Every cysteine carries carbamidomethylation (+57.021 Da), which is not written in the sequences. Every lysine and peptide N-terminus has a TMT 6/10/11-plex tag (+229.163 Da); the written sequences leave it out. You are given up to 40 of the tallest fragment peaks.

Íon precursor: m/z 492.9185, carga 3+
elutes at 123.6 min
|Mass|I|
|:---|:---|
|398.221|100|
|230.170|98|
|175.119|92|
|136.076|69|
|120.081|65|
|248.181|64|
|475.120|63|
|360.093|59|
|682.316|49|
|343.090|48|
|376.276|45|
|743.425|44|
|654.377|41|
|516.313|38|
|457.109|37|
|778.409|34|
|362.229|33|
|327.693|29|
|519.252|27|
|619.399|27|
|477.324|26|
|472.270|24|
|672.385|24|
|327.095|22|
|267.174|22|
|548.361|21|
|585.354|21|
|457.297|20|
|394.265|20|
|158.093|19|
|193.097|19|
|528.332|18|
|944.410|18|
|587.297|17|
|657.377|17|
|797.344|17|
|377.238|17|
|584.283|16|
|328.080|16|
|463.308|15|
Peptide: FRFDYTNER - confident
Modifications: only the fixed ones
Chemical formula: C64[13C]4H98N17[15N]O19
Theoretical neutral mass: 1475.7360 Da
Error: -1.6 ppm
Backbone bonds with an ion: 7 of 8
Observed mass: 1475.734 Da
Peak annotations: 120.08 immonium F; 136.08 immonium Y; 158.09 y1-NH3; 175.12 y1; 230.17 tag ion; 267.17 b2 2+; 377.24 b1; 398.22 b4 2+; 516.31 b2-NH3; 519.25 y4; 587.30 b7 2+; 682.32 y5; 778.41 b4-NH3; 797.34 y6; 944.41 y7

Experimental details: In terms of species, the sample is from Homo sapiens. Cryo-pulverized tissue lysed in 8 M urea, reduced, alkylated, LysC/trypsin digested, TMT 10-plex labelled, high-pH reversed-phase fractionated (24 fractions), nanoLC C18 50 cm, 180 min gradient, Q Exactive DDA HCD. Experimental condition: material: lung tissue; clinical group: never-smoker lung adenocarcinoma without EGFR or ALK alteration; extract: tryptic peptides, high-pH reversed-phase fraction, global proteome; fraction: 9. enzyme=trypsin. Spectra were recorded on Q Exactive using HCD fragmentation.